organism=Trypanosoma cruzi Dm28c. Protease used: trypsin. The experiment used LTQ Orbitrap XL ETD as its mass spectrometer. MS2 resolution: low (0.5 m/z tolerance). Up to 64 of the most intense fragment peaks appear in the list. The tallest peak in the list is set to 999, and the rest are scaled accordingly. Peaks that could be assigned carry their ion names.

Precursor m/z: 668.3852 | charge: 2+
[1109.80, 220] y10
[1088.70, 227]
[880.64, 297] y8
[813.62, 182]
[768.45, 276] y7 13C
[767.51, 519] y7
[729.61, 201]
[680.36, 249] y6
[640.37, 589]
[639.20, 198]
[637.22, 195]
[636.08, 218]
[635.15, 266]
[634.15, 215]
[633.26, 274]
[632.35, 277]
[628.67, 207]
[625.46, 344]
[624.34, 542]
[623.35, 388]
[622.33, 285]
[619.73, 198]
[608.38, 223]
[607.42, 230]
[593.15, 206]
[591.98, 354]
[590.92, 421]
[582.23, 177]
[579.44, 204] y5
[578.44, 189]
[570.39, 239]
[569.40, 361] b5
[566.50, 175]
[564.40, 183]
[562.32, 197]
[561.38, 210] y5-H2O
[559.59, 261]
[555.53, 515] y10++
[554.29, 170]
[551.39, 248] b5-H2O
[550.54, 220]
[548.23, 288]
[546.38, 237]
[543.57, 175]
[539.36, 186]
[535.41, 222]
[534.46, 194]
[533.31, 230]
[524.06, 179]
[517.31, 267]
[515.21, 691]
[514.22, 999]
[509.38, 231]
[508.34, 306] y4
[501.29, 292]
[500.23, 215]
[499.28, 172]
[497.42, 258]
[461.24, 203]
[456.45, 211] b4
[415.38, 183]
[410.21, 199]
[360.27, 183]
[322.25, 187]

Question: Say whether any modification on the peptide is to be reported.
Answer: No modifications to list.

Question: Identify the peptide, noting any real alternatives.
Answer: LITQLSTAGYLR
Match confidence: almost certain
Could also be: -